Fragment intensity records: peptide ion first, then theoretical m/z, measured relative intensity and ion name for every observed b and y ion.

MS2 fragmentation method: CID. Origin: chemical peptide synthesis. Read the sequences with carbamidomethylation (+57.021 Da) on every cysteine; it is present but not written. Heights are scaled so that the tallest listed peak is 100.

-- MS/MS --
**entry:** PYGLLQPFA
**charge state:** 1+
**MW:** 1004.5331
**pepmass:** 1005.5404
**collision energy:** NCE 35
* (318.14,3) b3
* (334.18,3) y3
* (431.23,9) b4
* (462.23,6) y4
* (544.31,11) b5
* (575.32,3) y5
* (672.37,100) b6
* (688.40,1) y6
* (745.42,4) y7
* (769.42,6) b7
* (908.49,3) y8
* (916.49,24) b8

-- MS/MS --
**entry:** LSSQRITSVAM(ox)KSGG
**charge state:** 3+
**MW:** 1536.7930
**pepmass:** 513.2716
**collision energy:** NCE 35
* (201.12,9) b2
* (283.63,9) y6++
* (286.66,6) b5++
* (288.16,1) b3
* (333.17,6) y7++
* (343.20,6) b6++
* (348.19,3) y4
* (376.68,9) y8++
* (393.73,10) b7++
* (416.21,4) b4
* (427.21,16) y9++
* (437.24,10) b8++
* (483.75,8) y10++
* (486.78,17) b9++
* (495.22,62) y5
* (522.30,2) b10++
* (561.80,4) y11++
* (566.26,37) y6
* (572.32,3) b5
* (595.81,3) b11++
* (625.83,4) y12++
* (659.86,4) b12++
* (665.33,9) y7
* (669.35,100) y13++
* (685.40,7) b6
* (703.38,11) b13++
* (712.86,35) y14++
* (731.89,2) b14++
* (752.36,13) y8
* (786.45,4) b7
* (853.41,7) y9
* (873.48,3) b8
* (972.55,2) b9

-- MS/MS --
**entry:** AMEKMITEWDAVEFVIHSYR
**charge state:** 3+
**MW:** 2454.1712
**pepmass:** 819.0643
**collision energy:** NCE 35
* (281.64,5) y4++
* (332.13,6) b3
* (338.18,9) y2
* (387.72,6) y6++
* (425.21,32) y3
* (460.22,11) b4
* (461.25,11) y7++
* (467.72,1) b8++
* (525.77,11) y8++
* (560.76,2) b9++
* (562.27,67) y4
* (575.31,10) y9++
* (591.26,17) b5
* (610.82,9) y10++
* (618.28,15) b10++
* (653.79,15) b11++
* (668.34,11) y11++
* (675.36,70) y5
* (703.33,9) b12++
* (704.35,39) b6
* (761.38,33) y12++
* (767.85,13) b13++
* (774.43,47) y6
* (805.39,13) b7
* (825.90,4) y13++
* (841.38,7) b14++
* (876.42,32) y14++
* (890.92,5) b15++
* (921.49,56) y7
* (932.97,83) y15++
* (934.44,36) b8
* (947.46,3) b16++
* (998.49,100) y16++
* (1015.99,27) b17++
* (1050.54,71) y8
* (1059.51,10) b18++
* (1062.53,27) y17++
* (1120.52,9) b9
* (1127.05,24) y18++
* (1141.04,8) b19++
* (1149.61,19) y9
* (1192.57,2) y19++
* (1220.64,12) y10
* (1235.54,15) b10
* (1306.58,15) b11
* (1335.67,6) y11
* (1405.65,9) b12
* (1521.75,2) y12
* (1534.69,7) b13
* (1893.91,2) b16

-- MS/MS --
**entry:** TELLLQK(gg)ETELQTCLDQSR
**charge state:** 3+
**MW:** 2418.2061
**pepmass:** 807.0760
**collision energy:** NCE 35
* (231.10,5) b2
* (262.15,6) y2
* (309.66,3) y5++
* (344.18,27) b3
* (389.68,5) y6++
* (390.21,16) y3
* (440.20,10) y7++
* (457.27,26) b4
* (470.78,2) b7++
* (504.23,6) y8++
* (505.24,54) y4
* (535.30,3) b8++
* (560.77,23) y9++
* (570.35,27) b5
* (585.82,4) b9++
* (618.32,39) y5
* (625.30,8) y10++
* (650.34,23) b10++
* (675.82,11) y11++
* (698.41,32) b6
* (706.89,22) b11++
* (740.34,24) y12++
* (770.91,35) b12++
* (778.35,56) y6
* (821.44,8) b13++
* (861.41,59) y13++
* (879.40,88) y7
* (901.45,14) b14++
* (925.44,62) y14++
* (940.55,25) b7
* (958.00,11) b15++
* (981.98,100) y15++
* (1007.46,38) y8
* (1015.51,9) b16++
* (1038.52,51) y16++
* (1069.59,15) b8
* (1079.54,21) b17++
* (1095.07,65) y17++
* (1120.54,14) y9
* (1123.05,9) b18++
* (1170.64,12) b9
* (1249.58,3) y10
* (1299.68,25) b10
* (1350.63,1) y11
* (1412.76,13) b11
* (1540.82,4) b12
* (1641.87,1) b13

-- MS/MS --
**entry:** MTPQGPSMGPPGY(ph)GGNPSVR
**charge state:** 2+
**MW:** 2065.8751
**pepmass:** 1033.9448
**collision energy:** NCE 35
* (458.27,5) y4
* (686.36,3) y7
* (776.83,2) y15++
* (830.35,4) b8
* (869.37,6) y17++
* (887.38,4) b9
* (917.90,100) y18++
* (968.42,2) y19++
* (986.41,4) y9
* (1083.46,2) y10
* (1180.51,11) y11
* (1237.54,13) y12
* (1368.58,2) y13
* (1381.53,1) b13
* (1455.61,1) y14
* (1552.66,4) y15
* (1609.62,5) b16

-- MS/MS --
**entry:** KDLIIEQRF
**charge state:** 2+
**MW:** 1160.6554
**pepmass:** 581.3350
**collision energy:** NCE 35
* (166.09,1) y1
* (244.13,21) b2
* (322.19,6) y2
* (357.21,21) b3
* (450.25,68) y3
* (470.30,23) b4
* (498.80,25) b8++
* (692.37,100) y5
* (712.42,19) b6
* (805.46,39) y6
* (840.48,2) b7
* (918.54,37) y7
* (1033.57,57) y8

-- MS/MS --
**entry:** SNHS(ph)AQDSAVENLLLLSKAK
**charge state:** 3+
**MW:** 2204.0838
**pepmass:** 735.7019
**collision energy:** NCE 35
* (218.15,5) y2
* (339.14,10) b3
* (346.24,10) y3
* (353.12,7) b6++
* (433.28,39) y4
* (443.31,5) y8++
* (454.15,10) b8++
* (489.67,10) b9++
* (500.33,15) y9++
* (506.14,2) b4
* (539.20,7) b10++
* (546.36,51) y5
* (564.85,20) y10++
* (577.18,5) b5
* (603.72,17) b11++
* (614.39,20) y11++
* (649.91,10) y12++
* (659.45,95) y6
* (660.75,61) b12++
* (693.42,22) y13++
* (705.24,17) b6
* (717.29,22) b13++
* (750.94,7) y14++
* (772.53,100) y7
* (773.83,41) b14++
* (814.96,10) y15++
* (820.26,17) b7
* (830.37,10) b15++
* (850.48,41) y16++
* (885.61,59) y8
* (886.91,17) b16++
* (907.29,7) b8
* (930.43,7) b17++
* (933.98,29) y17++
* (978.33,20) b9
* (994.48,7) b18++
* (999.66,32) y9
* (1002.51,12) y18++
* (1030.00,5) b19++
* (1059.53,2) y19++
* (1077.40,15) b10
* (1128.70,27) y10
* (1206.44,7) b11
* (1227.77,7) y11

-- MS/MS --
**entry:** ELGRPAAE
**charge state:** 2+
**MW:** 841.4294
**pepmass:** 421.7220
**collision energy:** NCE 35
* (148.06,46) y1
* (219.10,31) y2
* (243.13,7) b2
* (290.13,2) y3
* (300.16,2) b3
* (300.66,6) y6++
* (348.20,3) b7++
* (357.20,3) y7++
* (387.19,100) y4
* (456.26,3) b4
* (543.29,3) y5
* (553.31,1) b5
* (600.31,22) y6
* (695.38,4) b7